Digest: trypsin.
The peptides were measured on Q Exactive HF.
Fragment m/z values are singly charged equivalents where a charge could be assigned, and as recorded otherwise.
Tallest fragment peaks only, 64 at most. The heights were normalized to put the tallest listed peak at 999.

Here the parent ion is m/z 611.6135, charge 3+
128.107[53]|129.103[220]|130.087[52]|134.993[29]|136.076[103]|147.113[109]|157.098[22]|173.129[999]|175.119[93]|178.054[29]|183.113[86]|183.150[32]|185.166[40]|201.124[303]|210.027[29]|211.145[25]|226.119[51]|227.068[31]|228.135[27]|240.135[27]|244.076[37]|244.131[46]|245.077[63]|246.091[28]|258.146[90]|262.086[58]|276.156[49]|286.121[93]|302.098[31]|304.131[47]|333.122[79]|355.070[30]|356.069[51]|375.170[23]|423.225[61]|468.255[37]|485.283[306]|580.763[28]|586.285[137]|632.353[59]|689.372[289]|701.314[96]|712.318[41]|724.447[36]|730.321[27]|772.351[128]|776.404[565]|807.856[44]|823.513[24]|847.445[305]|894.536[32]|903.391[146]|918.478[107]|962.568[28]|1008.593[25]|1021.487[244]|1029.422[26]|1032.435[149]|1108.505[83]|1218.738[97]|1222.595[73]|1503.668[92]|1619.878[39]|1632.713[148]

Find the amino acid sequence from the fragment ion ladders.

Precursor neutral mass is 1831.819 Da (m/z 611.6135, charge state 3+).

From a start of water plus a proton (19.018), the y ions read from the C-terminal end:
y1 147.113: +128.095 = K
y2 276.156: +129.043 = E
y3 423.225: +147.069 = F
y4 586.285: +163.060 = Y
y5 701.314: +115.029 = D
y6 772.351: +71.037 = A
y7 903.391: +131.040 = M
y8 1032.435: +129.044 = E
y ion 1503.668: +471.233 = unidentified residues
y ion 1632.713: +129.045 = E
End of the y ladder to MH+: 200.11 = a mass that would fit L/I + S, or T + V

Putting the steps together: [200.11 Da]E[471.233 Da]EMADYFEK. This is not a full sequence.

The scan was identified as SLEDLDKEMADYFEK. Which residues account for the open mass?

- SL: calculated 200.116, observed 200.11
- DLDK: calculated 471.233, observed 471.233
The peptide's calculated mass is 1831.819 Da.

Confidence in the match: 0.99
Peak annotations:
173.129	a(2)
201.124	b(2)
129.103	y(1)-H2O
1032.435	y(8)
1632.713	y(13)
903.391	y(7)
586.285	y(4)
772.351	y(6)
147.113	y(1)
136.076	Imm-Y
701.314	y(5)
1503.668	y(12)
258.146	y(2)-H2O
183.113	b(2)-H2O
245.077	internal-ED
423.225	y(3)
130.087	y(1)-NH3
276.156	y(2)
244.131	internal-DK
807.856	y(13)-H2O²⁺
227.068	internal-ED-H2O
580.763	y(9)²⁺